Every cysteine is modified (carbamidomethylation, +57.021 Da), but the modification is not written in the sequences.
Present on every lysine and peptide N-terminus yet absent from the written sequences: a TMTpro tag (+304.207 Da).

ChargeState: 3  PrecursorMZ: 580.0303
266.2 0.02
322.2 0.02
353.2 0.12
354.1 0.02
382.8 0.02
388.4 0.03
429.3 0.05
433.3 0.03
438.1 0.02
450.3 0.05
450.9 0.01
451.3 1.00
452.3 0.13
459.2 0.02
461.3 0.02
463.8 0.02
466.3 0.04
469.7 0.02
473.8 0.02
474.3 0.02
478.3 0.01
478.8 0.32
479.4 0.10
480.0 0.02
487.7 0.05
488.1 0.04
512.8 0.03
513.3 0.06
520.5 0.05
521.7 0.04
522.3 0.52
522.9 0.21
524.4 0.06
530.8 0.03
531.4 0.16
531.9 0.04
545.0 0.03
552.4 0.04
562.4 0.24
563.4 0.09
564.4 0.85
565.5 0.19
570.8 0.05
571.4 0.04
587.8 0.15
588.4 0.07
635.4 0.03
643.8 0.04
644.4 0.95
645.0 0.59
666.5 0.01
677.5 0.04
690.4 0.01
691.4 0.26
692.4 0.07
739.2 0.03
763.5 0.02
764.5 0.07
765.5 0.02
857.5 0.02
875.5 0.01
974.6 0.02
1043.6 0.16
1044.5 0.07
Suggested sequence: SWLPSVSLLK [99%]
Modifications: only the fixed ones; Formula: C70[13C]14H138N14[15N]4O20; Calculated mass: 1737.0686 Da; Share of listed intensity explained: 67%; Backbone bonds with an ion: 6 of 9; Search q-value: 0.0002; From protein: Fructokinase (KY5_1884, A0A291Q5M0); Residues: 187-196; Organism: Streptomyces formicae; Order not fixed by the main ion series: S1-L3, P4-S5
Fragment ions: y1 at 451.3, b9 2+ at 644.4, y2 at 564.4, b7-H2O 2+ at 522.3, b6-H2O 2+ at 478.8, b3 at 691.4, y2 isotope at 565.5, b7-H2O at 1043.6, b7 2+ at 531.4, b8 2+ at 587.8, y1 isotope at 452.3, b3 isotope at 692.4, b7-H2O isotope at 1044.5, y4 at 764.5, y7 2+ at 524.4, y3 at 677.5, y1-H2O at 433.3, b5-H2O at 857.5, y4 isotope at 765.5, b6 at 974.6, b5 at 875.5

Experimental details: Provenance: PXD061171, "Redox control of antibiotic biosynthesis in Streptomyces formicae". The sample was prepared from Streptomyces formicae. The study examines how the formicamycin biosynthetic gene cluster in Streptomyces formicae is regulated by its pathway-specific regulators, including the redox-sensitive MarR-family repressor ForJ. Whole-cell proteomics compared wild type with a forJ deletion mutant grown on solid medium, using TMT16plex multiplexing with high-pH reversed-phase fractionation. Sample conditions: material: whole-cell biomass; medium: SFM agar; time: 5 days growth. Digest: trypsin. Peptides were fragmented with CID and the spectra were recorded on Orbitrap Eclipse. Fragment m/z values are accurate only to about 0.5.